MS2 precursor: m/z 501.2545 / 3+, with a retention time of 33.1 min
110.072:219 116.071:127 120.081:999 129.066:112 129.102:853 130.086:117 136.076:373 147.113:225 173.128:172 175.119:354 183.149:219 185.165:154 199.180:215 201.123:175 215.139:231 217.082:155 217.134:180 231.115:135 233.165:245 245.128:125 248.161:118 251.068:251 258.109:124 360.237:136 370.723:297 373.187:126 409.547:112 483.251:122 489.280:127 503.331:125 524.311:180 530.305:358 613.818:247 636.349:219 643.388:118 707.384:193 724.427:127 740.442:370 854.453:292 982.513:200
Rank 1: SSTPFQFAFEGKR - 99%
Modifications: none
Elemental formula: C69H100N18O20
Error: +3.7 ppm
Precursor neutral mass: 1500.742 Da
Matched peaks: 120.08 imm(F) | 175.12 y1+ | 258.11 b3-H2O+ | 360.24 y3+ | 373.19 int(PFQ) | 409.55 y10+++ | 483.25 y8-NH3++ | 489.28 y4+ | 613.82 y10++ | 636.35 y5+ | 707.38 y6+ | 854.45 y7+ | 982.51 y8+

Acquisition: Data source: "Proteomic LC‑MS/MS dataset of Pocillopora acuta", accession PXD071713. The specimen is from Pocillopora acuta. Digestion protease: trypsin. Instrument: Q Exactive HF, HCD.